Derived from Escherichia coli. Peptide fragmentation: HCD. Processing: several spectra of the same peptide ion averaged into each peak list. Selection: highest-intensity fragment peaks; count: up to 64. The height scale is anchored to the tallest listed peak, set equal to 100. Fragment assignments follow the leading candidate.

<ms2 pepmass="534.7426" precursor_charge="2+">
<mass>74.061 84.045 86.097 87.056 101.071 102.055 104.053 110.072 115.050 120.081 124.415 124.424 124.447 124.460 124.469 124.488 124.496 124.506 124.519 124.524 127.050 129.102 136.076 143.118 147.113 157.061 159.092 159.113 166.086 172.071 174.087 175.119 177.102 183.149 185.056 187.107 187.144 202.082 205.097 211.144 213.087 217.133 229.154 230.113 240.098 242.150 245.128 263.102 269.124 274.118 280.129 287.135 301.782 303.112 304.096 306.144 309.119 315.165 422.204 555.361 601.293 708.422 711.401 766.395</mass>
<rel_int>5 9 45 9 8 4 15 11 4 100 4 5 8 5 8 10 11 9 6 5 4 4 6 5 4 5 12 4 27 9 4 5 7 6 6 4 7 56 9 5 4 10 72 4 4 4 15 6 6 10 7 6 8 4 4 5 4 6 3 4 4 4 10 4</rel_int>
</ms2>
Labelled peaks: 166.086 y1; 280.129 y2; 202.082 b2; 315.165 b3; 601.293 b6; 263.102 y2-NH3; 185.056 b2-NH3; 174.087 a2; 172.071 internal GN; 230.113 internal TQ; 269.124 internal GTQ-H2O; 287.135 internal GTQ; 303.112 internal MGN; 74.061 imm. T; 84.045 imm. Q-NH3; 86.097 imm. L/I; 87.056 imm. N; 101.071 imm. Q; 104.053 imm. M; 120.081 imm. F
Suggested sequence: SNIGTQMGNF, 99%
Formula: C44H69N13O16S | Theoretical neutral mass: 1067.4706 Da | Explained intensity: 49% | Backbone bonds with an ion: 5 of 9